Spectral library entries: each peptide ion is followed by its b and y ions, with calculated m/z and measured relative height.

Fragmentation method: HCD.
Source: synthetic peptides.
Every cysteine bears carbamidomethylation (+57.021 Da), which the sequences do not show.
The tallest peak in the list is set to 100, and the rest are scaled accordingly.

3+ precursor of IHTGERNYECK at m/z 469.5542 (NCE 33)
147.113	44	y1
251.150	66	b2
307.143	50	y2
528.232	22	y8++
578.756	100	y9++
599.249	8	y4
647.286	33	y10++

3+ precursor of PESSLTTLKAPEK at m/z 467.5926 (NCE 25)
147.113	32	y1
187.108	67	y3++
227.103	31	b2
286.674	4	y5++
314.135	3	b3
343.216	4	y6++
373.208	14	y3
393.740	4	y7++
444.245	26	y4
500.806	5	y9++
514.251	12	b5
514.785	5	b10++
572.340	23	y5
587.838	100	y11++
627.832	14	b12++
652.359	69	y12++
685.424	13	y6
786.472	17	y7
887.520	9	y8
1028.562	8	b10

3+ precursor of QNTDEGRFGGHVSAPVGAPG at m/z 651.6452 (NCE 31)
173.092	100	y2
243.109	1	b2
244.129	2	y3
600.263	6	b11++
649.797	4	b12++
693.313	6	b13++
728.832	17	b14++
777.358	4	b15++
826.892	5	b16++
855.403	12	b17++
855.913	13	y18++
890.922	13	b18++
1199.519	1	b11
1298.587	1	b12
1456.656	3	b14

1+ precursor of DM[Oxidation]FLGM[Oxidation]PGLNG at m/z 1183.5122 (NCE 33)
190.082	4	y2
263.070	21	b2
303.166	5	y3
360.188	2	y4
410.138	22	b3
457.241	100	y5
523.222	3	b4
580.244	15	b5
604.276	4	y6
661.297	1	y7
727.279	6	b6
774.381	1	y8
881.353	1	b8
994.437	1	b9

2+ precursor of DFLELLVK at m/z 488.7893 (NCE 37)
147.113	73	y1
246.181	90	y2
263.103	75	b2
359.265	46	y3
376.187	10	b3
472.349	54	y4
601.392	79	y5
714.476	100	y6

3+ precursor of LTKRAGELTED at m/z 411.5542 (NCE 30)
134.045	100	y1
215.139	17	b2
378.722	19	b7++
435.264	18	b8++
485.788	15	b9++
499.335	3	b4
550.309	9	b10++
627.394	4	b6
756.436	31	b7
869.520	7	b8
970.568	3	b9

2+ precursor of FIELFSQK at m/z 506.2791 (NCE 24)
147.113	5	y1
261.160	33	b2
362.203	10	y3
390.202	10	b3
432.745	4	y7++
503.286	3	b4
509.272	15	y4
622.356	21	y5
751.398	100	y6
864.483	10	y7

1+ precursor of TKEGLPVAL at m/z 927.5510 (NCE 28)
230.150	10	b2
399.260	100	y4
529.298	84	b5
626.351	15	b6
725.419	34	b7
796.456	58	b8

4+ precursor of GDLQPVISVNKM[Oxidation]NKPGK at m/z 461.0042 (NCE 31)
147.113	12	y1
173.056	20	b2
204.134	8	y2
272.166	1	y5++
286.140	20	b3
301.187	49	y3
345.684	1	y6++
373.538	1	y10+++
409.731	5	y7++
411.232	2	y11+++
414.198	8	b4
429.282	3	y4
466.753	19	y8++
476.606	46	y13+++
511.251	8	b5
516.287	16	y9++
519.292	5	y14+++
543.325	9	y5
559.803	79	y10++
610.320	6	b6
616.345	100	y11++
665.879	30	y12++
690.360	16	y6
714.406	31	y13++
778.435	1	y14++
819.438	4	b15++
932.498	12	y8
1031.567	3	y9
1118.599	5	y10
1231.683	1	y11